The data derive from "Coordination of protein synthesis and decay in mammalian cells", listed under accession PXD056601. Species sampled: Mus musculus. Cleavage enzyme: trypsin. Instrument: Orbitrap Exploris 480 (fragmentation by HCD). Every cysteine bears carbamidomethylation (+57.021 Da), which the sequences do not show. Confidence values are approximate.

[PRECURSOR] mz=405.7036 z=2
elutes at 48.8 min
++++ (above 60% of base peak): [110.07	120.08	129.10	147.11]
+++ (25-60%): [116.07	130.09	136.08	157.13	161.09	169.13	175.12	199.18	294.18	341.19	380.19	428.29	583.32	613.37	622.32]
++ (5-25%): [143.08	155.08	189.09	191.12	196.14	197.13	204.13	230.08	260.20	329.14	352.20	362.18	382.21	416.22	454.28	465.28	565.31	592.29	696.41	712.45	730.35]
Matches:
1. STNDVFK	95%
Mods: none | Calculated mass: 809.3919 Da | Precursor mass error: +0.9 ppm | Bond coverage: 3 of 6 | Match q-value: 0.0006 | Precursor neutral mass: 809.393 Da
Assignments: 120.08 (imm(F)), 129.10 (y1-H2O), 130.09 (y1-NH3), 147.11 (y1), 161.09 (a2), 189.09 (b2), 294.18 (y2), 329.14 (internal-NDV), 622.32 (y5)